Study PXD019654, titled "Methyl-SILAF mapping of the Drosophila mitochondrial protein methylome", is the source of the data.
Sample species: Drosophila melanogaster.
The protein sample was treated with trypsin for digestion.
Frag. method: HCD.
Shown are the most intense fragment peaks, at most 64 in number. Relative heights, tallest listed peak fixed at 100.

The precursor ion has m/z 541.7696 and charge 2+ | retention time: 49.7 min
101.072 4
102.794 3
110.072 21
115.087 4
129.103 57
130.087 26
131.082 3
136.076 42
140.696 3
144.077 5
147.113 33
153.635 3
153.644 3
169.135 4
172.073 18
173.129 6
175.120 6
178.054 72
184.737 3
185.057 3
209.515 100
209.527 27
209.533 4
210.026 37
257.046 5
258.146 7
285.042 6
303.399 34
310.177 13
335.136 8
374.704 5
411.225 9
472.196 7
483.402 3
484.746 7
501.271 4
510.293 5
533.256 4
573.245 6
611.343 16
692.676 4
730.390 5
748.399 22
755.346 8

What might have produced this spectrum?
NGYHTVTYK - 0.99

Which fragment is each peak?
imm H 110.07 | y1-H2O 129.10 | y1-NH3 130.09 | imm Y 136.08 | a2 144.08 | y1 147.11 | b2 172.07 | y2 310.18 | b3 335.14 | y6 2+ 374.70 | y3 411.23 | b4 472.20 | y8 2+ 484.75 | y4 510.29 | prec-NH3 2+ 533.26 | b5 573.25 | y5 611.34 | y6-H2O 730.39 | y6 748.40 | b7-H2O 755.35

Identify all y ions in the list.
y1, y2, y3, y4, y5, y6 and y8.

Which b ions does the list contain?
b2, b3, b4 and b5.

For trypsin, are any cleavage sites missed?
None present.

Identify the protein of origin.
Very long-chain-fatty-acid--CoA ligase bubblegum (bgm, Q9V3S9), residues 72 to 80.